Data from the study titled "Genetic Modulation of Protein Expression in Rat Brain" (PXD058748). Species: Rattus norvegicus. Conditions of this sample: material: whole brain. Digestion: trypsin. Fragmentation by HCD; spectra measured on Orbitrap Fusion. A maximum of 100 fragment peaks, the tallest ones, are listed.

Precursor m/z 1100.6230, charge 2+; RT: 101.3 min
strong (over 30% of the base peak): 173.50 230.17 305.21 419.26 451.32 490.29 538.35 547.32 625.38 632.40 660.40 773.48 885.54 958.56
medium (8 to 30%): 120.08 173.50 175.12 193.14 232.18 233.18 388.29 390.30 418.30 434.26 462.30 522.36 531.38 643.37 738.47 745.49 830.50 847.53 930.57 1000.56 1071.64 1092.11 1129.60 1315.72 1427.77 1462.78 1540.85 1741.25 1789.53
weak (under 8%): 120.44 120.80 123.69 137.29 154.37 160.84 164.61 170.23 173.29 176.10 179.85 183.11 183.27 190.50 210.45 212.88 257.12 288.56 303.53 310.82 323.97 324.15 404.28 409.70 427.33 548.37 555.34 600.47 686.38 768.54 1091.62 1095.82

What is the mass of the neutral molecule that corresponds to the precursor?
Multiplying (m/z − 1.00728) by 2 gives a neutral mass of 2199.231 Da.

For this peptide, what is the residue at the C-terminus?
Lysine (K).

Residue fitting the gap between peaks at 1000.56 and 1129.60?
The separation is 129.04, consistent with glutamate (E) at residue mass 129.04.

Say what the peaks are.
{"451.32": "y_1 +K[TMTpro]", "538.35": "y_2 +S", "625.38": "y_3 +S", "738.47": "y_4 +I", "885.54": "y_5 +F", "1000.56": "y_6 +D", "1129.60": "y_7 +E", "1427.77": "y_10 +GQL", "1540.85": "y_11 +L", "419.26": "b_1 +[TMTpro]-N", "490.29": "b_2 +A", "547.32": "b_3 +G", "660.40": "b_4 +L", "773.48": "b_5 +L", "830.50": "b_6 +G", "958.56": "b_7 +Q", "1071.64": "b_8 +L", "1315.72": "b_10 +ED", "1462.78": "b_11 +F", "643.37": "b_4-NH3", "462.30": "a_2", "632.40": "a_4", "745.49": "a_5", "930.57": "a_7", "1091.62": "p-H2O²⁺", "1092.11": "p-NH3²⁺", "120.08": "imm. F", "305.21": "intact tag"}

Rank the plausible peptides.
#1 [TMTpro]-NAGLLGQLEDFISSK[TMTpro] (prob. 99%)

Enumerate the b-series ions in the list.
b1, b2, b3, b4, b5, b6, b7, b8, b10 and b11.

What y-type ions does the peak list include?
y1, y2, y3, y4, y5, y6, y7, y10 and y11.